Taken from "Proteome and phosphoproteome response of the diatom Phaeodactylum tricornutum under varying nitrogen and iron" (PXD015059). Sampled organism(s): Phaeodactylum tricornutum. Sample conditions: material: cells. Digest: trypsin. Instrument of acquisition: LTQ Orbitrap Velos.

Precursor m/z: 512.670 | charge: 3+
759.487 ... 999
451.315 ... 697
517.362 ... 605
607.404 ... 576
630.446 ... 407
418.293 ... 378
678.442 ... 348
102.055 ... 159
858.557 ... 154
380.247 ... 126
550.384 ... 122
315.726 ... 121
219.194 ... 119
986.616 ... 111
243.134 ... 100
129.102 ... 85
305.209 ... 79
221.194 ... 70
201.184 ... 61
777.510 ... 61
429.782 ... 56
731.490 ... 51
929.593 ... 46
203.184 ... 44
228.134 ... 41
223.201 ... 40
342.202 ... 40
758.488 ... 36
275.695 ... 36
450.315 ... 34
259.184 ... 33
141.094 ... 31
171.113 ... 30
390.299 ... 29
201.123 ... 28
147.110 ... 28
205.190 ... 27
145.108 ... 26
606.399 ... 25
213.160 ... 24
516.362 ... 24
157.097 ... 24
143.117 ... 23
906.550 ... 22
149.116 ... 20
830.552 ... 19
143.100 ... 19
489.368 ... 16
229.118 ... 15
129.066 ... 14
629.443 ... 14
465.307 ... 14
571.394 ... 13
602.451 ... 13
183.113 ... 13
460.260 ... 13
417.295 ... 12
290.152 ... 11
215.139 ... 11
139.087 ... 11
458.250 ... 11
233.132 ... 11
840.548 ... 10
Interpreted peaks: 451.315 -> y1 +K[iTRAQ8plex], 550.384 -> y2 +V, 275.695 -> y2(2+), 607.404 -> y3 +G, 678.442 -> y4 +A, 777.510 -> y5 +V, 906.550 -> y6 +E, 418.293 -> b1 +[iTRAQ8plex]-I, 517.362 -> b2 +V, 630.446 -> b3 +L, 759.487 -> b4 +E, 858.557 -> b5 +V, 929.593 -> b6 +A, 986.616 -> b7 +G, 840.548 -> b5-18, 390.299 -> a1, 489.368 -> a2, 602.451 -> a3, 731.490 -> a4, 129.066 -> internal AG, 129.102 -> internal GV-28, 143.117 -> internal VA-28, 157.097 -> internal GV, 171.113 -> internal VA, 201.123 -> internal EV-28, 213.160 -> internal VL, 215.139 -> internal LE-28, 228.134 -> internal VAG, 229.118 -> internal EV, 243.134 -> internal LE, 342.202 -> internal VLE, 102.055 -> immonium E, 305.209 -> intact tag
Top hit: [iTRAQ8plex]-IVLEVAGVK[iTRAQ8plex]
Assignment confidence: very strong
Other possibilities: none
PTMs: an iTRAQ 8-plex tag on the N-terminus and an iTRAQ 8-plex tag on K9
Chemical formula: C57[13C]14H126N16[15N]2O18
Theoretical neutral mass: 1534.9908 Da
Matched intensity: 83%
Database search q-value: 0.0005
Species: Phaeodactylum tricornutum
Precursor neutral mass: 1534.988 Da
Residues the ladder does not order: none